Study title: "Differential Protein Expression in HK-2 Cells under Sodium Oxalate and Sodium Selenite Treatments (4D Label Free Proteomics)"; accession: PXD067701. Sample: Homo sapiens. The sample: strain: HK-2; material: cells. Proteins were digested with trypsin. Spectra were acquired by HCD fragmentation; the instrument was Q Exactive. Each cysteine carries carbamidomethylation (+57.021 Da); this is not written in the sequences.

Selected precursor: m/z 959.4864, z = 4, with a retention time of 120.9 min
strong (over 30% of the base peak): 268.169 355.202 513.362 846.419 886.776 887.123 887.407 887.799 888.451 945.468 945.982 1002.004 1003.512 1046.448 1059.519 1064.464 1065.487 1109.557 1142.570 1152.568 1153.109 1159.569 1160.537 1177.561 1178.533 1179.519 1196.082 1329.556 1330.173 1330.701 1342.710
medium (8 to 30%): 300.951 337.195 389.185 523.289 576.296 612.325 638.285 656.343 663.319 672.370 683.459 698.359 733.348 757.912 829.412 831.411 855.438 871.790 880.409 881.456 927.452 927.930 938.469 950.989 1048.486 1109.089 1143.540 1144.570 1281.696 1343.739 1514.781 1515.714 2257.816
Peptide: LGTTAGQMCSGLPGLSSVDINNFGDSINESEGIPLKR
Estimated probability: 90%
Formula: C161H264N46O58S2; Error: +15.7 ppm; Intensity explained: 27%; Cleavages seen: 12 of 36; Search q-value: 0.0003; Source protein: Proliferation marker protein Ki-67 (MKI67, P46013); Residues: 467-503; Protein's organism: Homo sapiens
Fragment annotation: 355.202 b(4)-H2O, 683.459 y(6), 831.411 y(15)++, 886.776 y(25)+++, 888.451 y(16)++, 945.468 y(17)++, 1002.004 y(18)++, 1046.448 b(11)-H2O, 1059.519 y(19)++, 1064.464 b(11), 1152.568 y(21)++, 1196.082 y(22)++, 1342.710 y(12), 1514.781 y(14)